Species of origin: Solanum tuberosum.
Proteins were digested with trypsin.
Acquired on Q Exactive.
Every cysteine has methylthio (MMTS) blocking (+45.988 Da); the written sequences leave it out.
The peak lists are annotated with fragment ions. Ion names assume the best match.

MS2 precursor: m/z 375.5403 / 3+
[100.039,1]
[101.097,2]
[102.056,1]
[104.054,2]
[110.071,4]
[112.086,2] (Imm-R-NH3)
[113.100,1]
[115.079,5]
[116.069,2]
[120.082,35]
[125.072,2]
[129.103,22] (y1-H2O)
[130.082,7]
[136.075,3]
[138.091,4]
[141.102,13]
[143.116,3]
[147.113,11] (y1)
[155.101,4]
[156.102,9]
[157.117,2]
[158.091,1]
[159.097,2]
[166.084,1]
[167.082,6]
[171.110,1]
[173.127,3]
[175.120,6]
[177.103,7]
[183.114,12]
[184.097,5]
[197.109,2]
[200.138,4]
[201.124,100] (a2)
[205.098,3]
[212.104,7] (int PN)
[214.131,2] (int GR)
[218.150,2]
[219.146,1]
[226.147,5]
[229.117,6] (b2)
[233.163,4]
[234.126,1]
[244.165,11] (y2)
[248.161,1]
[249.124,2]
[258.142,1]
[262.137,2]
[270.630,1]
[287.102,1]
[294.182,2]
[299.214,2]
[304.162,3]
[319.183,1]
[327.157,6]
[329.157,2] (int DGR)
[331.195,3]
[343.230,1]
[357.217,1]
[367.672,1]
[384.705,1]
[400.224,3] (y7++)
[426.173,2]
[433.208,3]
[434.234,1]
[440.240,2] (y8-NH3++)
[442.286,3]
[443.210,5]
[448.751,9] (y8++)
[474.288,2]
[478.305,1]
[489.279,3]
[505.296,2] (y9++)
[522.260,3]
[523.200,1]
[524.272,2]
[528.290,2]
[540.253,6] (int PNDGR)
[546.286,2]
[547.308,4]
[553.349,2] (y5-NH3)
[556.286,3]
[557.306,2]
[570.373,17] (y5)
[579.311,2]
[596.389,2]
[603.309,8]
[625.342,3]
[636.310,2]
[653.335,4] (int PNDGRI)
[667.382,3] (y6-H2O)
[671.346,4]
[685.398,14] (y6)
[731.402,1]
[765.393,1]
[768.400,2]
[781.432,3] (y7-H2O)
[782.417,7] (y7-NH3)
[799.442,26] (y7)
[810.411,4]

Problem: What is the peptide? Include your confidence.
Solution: DLPNDGRIPK
Confidence in the match: 0.99

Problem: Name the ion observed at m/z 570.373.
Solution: Assignment for m/z 570.373: y5, i.e. the last 5 residues (GRIPK), charge 1+.

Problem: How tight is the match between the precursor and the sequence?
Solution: That is an error of +0.4 ppm, since the calculated m/z is 375.5401.